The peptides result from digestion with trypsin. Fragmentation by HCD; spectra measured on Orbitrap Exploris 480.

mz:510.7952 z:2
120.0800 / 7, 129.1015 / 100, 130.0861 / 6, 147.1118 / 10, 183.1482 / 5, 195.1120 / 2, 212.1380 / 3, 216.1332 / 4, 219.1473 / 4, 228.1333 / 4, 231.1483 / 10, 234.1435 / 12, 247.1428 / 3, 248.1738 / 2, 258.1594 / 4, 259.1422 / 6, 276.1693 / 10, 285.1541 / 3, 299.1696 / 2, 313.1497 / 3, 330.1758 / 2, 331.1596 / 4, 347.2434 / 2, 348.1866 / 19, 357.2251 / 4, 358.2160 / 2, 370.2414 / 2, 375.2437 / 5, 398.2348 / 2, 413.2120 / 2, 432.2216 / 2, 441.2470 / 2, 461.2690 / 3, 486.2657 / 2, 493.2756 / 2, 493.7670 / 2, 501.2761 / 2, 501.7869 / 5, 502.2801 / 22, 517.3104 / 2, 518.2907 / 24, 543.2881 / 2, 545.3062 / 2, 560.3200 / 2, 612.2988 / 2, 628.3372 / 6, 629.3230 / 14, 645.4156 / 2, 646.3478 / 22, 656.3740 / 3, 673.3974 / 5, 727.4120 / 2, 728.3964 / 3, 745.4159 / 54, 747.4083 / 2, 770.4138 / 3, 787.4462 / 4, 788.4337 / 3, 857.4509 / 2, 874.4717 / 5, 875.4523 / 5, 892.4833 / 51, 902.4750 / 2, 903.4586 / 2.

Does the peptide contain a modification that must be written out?
Modifications to report: none.

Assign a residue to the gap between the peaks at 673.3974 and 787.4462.
The residue matching the gap of 114.0488 is asparagine (N), residue mass 114.0429.

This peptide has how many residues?
It contains 9 residues.

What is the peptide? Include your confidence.
KFVQGINSK [99%]

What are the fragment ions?
y1-H2O: 129.1015
y7: 745.4159
y8: 892.4833
y5: 518.2907
p-NH3++: 502.2801
y6: 646.3478
y3: 348.1866
y6-NH3: 629.3230
y2: 234.1435
y1: 147.1118
b2: 276.1693
immonium F: 120.0800
b2-NH3: 259.1422
y6-H2O: 628.3372
y1-NH3: 130.0861
y8-NH3: 875.4523
b6: 673.3974
p-H2O++: 501.7869
b8: 874.4717
b2-H2O: 258.1594
int FV-CO: 219.1473
int VQ: 228.1333
b3-H2O: 357.2251
b7: 787.4462
y2-H2O: 216.1332
y3-NH3: 331.1596
y7-NH3: 728.3964
int FV: 247.1428
int VQG: 285.1541
b7-NH3: 770.4138
y4: 461.2690
b6-NH3: 656.3740
a3: 347.2434
b4-NH3: 486.2657
int FVQG: 432.2216
b8-NH3: 857.4509
y3-H2O: 330.1758
a2: 248.1738
int VQGI: 398.2348
y7-H2O: 727.4120
b5-NH3: 543.2881
int QGIN: 413.2120
b5: 560.3200
int QGI: 299.1696